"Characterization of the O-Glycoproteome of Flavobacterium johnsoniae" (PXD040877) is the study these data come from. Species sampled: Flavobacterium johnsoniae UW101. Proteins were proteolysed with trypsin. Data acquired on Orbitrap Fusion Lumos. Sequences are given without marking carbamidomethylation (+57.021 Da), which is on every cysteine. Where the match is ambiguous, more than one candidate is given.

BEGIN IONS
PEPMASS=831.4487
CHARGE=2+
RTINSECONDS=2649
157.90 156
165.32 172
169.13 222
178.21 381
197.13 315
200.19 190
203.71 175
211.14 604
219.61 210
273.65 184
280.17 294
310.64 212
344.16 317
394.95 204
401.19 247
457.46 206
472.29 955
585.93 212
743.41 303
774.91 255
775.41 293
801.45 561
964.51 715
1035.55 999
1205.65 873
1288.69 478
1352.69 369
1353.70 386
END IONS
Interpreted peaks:
- 472.29: y4
- 801.45: y7
- 964.51: y8
- 1035.55: y9
- 1205.65: y11
- 1352.69: y12
- 774.91: y14^2
- 211.14: b2
- 1288.69: y12-CH4SO
- 169.13: int PV-CO
- 197.13: int PV
- 344.16: int PVM(ox)
- 401.19: int PVM(ox)G
- 775.41: y14^2 13C
- 1353.70: y12 13C
Assignment: IPVM(ox)GLAYTIDSPIR (confidence 99%)
Elemental formula: C75H124N18O22S
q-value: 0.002
From protein: Uncharacterized protein (Fjoh_0504, A5FMM2)
Precursor neutral mass: 1660.883 Da
Termini: one end was not made by the enzyme
Order taken from the database: G5-L6, T9-D11, S12-R15